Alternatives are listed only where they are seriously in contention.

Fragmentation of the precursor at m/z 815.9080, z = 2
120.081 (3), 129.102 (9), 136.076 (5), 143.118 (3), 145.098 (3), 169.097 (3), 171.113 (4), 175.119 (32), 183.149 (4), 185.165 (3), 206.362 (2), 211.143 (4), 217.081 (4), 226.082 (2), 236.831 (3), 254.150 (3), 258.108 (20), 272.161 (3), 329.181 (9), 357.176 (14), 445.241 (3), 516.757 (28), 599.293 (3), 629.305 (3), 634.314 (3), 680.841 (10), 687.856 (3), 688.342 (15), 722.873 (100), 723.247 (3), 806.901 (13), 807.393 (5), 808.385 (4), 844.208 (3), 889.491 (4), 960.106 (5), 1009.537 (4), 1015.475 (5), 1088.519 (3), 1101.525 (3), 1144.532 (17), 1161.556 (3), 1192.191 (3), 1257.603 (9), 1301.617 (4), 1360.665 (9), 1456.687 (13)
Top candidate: ADAVIEGMRPGVMER (prob. 99%)
PTMs: none
Formula: C67H115N21O22S2
Monoisotopic mass: 1629.7967 Da
Matched intensity: 72%
Bonds covered: 7 of 14
Protein match: L-carnitine dehydratase/bile acid-inducible protein F (Pden_4104, A1B9H6)
Location: 79-93
Organism: Paracoccus denitrificans
Neutral mass: 1629.801 Da
Order not fixed by the main ion series: A1-D2, G7-R9, P10-E14
Explained peaks: 143.118 [internal AV-CO], 171.113 [internal AV], 175.119 [y1+], 254.150 [internal PGV], 258.108 [b3+], 329.181 [a4+], 357.176 [b4+], 516.757 [y9++], 629.305 [y11-NH3++], 688.342 [y6+], 722.873 [y13++], 806.901 [precursor-H2O++], 807.393 [precursor-NH3++], 1015.475 [y9-NH3+], 1144.532 [y10-NH3+], 1161.556 [y10+], 1257.603 [y11-NH3+], 1456.687 [b14+]

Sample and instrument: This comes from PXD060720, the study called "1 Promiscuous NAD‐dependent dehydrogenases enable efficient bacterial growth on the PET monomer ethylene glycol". This sample is of Paracoccus denitrificans SD1 origin. Sample details: material: cells. Digested with trypsin. Instrument: Orbitrap Exploris 480, HCD.